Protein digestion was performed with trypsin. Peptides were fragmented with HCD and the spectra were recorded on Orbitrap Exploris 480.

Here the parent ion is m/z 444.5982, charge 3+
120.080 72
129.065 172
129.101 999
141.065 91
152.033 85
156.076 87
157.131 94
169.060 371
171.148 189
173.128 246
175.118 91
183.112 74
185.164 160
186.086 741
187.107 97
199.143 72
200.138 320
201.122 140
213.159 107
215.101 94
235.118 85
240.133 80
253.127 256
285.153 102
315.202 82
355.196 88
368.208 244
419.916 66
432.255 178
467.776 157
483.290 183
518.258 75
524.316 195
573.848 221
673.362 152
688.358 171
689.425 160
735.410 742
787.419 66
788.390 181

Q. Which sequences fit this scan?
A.
* GQVLAKPGSIKPH, high

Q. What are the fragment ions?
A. 735.41 y7, 186.09 b2, 169.06 b2-NH3, 200.14 internal-AK, 253.13 y2, 173.13 internal-SI-CO, 368.21 y7++, 573.85 y11++, 524.32 y10++, 483.29 internal-PGSIK, 432.26 y8++, 185.16 internal-VL-CO, 467.78 y9++, 201.12 internal-SI, 213.16 internal-VL, 285.15 b3, 355.20 internal-PGSI, 156.08 y1, 235.12 y2-H2O, 183.11 internal-SI-H2O

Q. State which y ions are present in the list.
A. y1, y2, y7, y8, y9, y10 and y11.

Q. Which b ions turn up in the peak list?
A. b2 and b3.

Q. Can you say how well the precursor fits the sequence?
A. Theoretical m/z 444.5980; mass error +0.5 ppm.